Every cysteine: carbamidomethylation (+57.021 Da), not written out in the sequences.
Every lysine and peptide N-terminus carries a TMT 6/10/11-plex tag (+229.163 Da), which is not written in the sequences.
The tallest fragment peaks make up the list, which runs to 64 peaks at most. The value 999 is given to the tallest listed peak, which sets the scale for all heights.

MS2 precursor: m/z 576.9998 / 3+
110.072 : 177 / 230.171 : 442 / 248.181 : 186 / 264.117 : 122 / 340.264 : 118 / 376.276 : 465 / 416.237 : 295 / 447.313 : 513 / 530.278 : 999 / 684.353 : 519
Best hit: GENPGLSIGDIAK - probable, 90%
Mods: only the fixed ones
Explained intensity: 84%
Bond coverage: 5 of 12
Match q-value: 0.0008
Source protein: High mobility group box 1b (hmgb1b, X1WFI9)
Residues: 114-126
Protein's organism: Danio rerio
Observed mass: 1727.978 Da
Residues whose order the peaks leave open: G1-E2, P4-G5, L6-I11
Peaks accounted for: cleaved tag 230.17 | y1 376.28 | b2 416.24 | y2 447.31 | b3 530.28 | b5 684.35

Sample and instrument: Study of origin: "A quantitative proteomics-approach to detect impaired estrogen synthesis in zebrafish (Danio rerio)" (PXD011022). Material from Danio rerio was analysed. Sample details: material: testis; time: 21 days exposure. Digest: trypsin. Acquired on Q Exactive.